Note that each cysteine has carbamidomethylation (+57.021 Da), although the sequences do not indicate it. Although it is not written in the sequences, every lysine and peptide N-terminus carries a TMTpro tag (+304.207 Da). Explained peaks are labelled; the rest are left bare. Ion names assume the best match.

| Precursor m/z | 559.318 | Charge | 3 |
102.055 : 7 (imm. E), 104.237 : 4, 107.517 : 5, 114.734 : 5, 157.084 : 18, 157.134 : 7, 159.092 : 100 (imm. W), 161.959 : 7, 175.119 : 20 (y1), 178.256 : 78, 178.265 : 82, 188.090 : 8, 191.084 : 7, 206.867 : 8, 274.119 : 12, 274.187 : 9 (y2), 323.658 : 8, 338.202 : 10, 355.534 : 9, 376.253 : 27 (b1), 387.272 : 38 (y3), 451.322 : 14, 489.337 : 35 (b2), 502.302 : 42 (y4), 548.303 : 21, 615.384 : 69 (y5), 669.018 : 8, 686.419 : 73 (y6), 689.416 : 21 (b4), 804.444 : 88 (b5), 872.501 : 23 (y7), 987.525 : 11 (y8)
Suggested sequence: ALAEDWALDLVR 0.99
Modifications: only the fixed ones
Chemical formula: C70[13C]7H123N17[15N]2O22
Calculated monoisotopic mass: 1674.9266 Da
Intensity explained: 64%
Bonds covered: 10 of 11
Taxon: Mus musculus
Observed mass: 1674.932 Da

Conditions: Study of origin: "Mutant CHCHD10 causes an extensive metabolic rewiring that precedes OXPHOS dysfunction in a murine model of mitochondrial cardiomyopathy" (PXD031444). Sample source (organism): Mus musculus. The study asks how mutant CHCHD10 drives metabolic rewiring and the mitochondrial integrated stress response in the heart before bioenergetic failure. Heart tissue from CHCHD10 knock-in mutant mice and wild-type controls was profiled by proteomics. Conditions of this sample: material: heart. Enzyme: trypsin. Fragment spectra were generated by HCD and measured on Orbitrap Fusion Lumos.